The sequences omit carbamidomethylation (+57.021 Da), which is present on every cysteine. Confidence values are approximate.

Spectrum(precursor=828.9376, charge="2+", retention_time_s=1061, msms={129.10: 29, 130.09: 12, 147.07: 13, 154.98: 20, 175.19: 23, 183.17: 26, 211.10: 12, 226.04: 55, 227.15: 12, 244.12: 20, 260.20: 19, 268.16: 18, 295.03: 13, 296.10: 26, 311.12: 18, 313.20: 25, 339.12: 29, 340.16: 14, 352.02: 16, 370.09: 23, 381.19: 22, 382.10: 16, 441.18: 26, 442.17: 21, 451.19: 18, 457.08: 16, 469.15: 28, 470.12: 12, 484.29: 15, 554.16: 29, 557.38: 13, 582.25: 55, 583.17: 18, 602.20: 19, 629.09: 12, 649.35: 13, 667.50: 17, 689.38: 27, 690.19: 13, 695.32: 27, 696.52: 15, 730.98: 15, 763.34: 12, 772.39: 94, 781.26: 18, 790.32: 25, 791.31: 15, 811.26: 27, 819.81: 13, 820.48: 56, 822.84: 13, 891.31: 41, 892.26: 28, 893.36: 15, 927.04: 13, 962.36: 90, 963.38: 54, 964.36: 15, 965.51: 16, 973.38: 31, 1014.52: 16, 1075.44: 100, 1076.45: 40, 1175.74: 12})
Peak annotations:
y1 +R 175.19
y6 602.20
y7 +S 689.38
y8 +T 790.32
y9 +T 891.31
y10 +A 962.36
y11 +I 1075.44
y17 2+ 772.39
b2 +IP 211.10
b3 +G 268.16
b4 +A 339.12
b7 +SGV 582.25
b8 +I 695.32
a2 183.17
a4 311.12
a7 554.16
precursor-H2O 2+ 819.81
b7 M+1 583.17
y7 M+1 690.19
b8 M+1 696.52
y8 M+1 791.31
y9 M+1 892.26
y10 M+1 963.38
y11 M+1 1076.45
Possible peptides:
  IPGASGVIATTSGNQGAR | high, 99%
Elemental formula: C68H117N23O25 | Theoretical neutral mass: 1655.8591 Da | Explained intensity: 51% | From protein: Bobby sox (bbx, O61348) | Neutral mass: 1655.861 Da | Residues the ladder does not order: S5-V7, G13-A17

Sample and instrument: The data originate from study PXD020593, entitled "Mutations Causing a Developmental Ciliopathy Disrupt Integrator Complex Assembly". The study's record names Drosophila melanogaster and Homo sapiens. The sample: strain: S2. Proteins were digested with trypsin. Spectrometer: Orbitrap Fusion. Low-resolution MS/MS; allow 0.5 m/z on fragment masses.